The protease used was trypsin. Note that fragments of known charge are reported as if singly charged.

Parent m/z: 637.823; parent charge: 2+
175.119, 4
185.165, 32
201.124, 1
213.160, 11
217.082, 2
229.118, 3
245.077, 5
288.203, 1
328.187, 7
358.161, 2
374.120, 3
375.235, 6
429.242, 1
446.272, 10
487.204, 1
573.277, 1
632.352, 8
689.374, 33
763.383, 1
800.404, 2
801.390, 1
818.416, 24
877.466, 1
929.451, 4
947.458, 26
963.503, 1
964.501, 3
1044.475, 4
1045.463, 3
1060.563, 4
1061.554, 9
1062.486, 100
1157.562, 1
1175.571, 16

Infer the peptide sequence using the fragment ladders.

The precursor ion at m/z 637.823 carries charge 2+, so its neutral mass is 1273.631 Da.

Take water plus a proton (19.018) as the start and read the y series from the C-terminus:
y1 175.119: +156.101 = R
y2 288.203: +113.084 = L/I
y3 375.235: +87.032 = S
y4 446.272: +71.037 = A
y5 632.352: +186.080 = W
y6 689.374: +57.022 = G
y7 818.416: +129.042 = E
y8 947.458: +129.042 = E
y9 1062.486: +115.028 = D
y10 1175.571: +113.085 = L/I
Between the last y ion and the whole peptide (MH+): 99.07 = V

b series from the N-terminal end, starting value H+ (1.007):
b2 213.160: +212.153 = perhaps L/I + V (order unknown)
b3 328.187: +115.027 = D

Assigned peptide VLDEEGWASLR, theoretical mass 1273.630 Da. The masses do not tell L from I, so that choice is not read from the ladders.

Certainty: 99%
Fragment matches: 175.119 y1, 185.165 a2, 201.124 int. SL, 213.160 b2, 217.082 int. DE-28, 229.118 int. LD, 245.077 int. DE, 288.203 y2, 328.187 b3, 358.161 int. LDE, 374.120 int. DEE, 375.235 y3, 429.242 y4-17, 446.272 y4, 487.204 int. LDEE, 632.352 y5, 689.374 y6, 800.404 y7-18, 801.390 y7-17, 818.416 y7, 929.451 y8-18, 947.458 y8, 1044.475 y9-18, 1045.463 y9-17, 1062.486 y9, 1157.562 y10-18, 1175.571 y10